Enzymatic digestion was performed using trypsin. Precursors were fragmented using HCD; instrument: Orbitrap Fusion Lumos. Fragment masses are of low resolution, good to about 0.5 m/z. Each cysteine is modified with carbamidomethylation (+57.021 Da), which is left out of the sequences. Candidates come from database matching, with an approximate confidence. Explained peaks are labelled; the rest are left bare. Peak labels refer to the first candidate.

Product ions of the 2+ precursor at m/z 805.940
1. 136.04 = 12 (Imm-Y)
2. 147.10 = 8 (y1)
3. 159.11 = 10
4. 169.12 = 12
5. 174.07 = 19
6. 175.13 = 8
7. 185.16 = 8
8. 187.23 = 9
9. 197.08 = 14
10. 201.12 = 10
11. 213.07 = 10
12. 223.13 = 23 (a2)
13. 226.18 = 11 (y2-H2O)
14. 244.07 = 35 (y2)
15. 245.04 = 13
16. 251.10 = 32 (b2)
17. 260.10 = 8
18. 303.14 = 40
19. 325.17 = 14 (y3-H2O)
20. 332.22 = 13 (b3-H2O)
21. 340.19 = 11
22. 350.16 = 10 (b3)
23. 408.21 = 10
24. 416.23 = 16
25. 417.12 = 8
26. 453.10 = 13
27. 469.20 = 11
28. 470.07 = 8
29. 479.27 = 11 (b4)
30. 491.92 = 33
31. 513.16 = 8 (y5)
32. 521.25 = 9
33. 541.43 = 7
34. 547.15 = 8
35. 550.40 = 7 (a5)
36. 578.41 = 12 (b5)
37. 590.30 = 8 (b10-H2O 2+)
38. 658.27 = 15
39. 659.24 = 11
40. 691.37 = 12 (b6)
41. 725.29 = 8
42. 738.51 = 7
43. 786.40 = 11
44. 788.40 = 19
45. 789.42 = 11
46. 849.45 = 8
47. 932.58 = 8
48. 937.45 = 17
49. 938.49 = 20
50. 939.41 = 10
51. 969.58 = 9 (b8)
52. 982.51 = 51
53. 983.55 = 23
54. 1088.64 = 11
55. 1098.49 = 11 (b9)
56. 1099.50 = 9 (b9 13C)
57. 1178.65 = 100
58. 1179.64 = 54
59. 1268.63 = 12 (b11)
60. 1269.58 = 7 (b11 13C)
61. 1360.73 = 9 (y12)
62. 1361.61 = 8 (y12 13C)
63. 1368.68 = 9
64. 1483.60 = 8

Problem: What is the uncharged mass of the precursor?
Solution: Evaluating 2 × (m/z − 1.00728) gives 1609.865 Da.

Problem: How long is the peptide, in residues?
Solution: Number of residues: 14.

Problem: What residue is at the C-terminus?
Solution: Lysine (K)

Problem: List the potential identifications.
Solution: HLVEVLYDEVAVPK
Conf.: confident

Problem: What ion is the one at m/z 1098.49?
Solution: Identity of m/z 1098.49: b9 - the first 9 residues (HLVEVLYDE), charge 1+.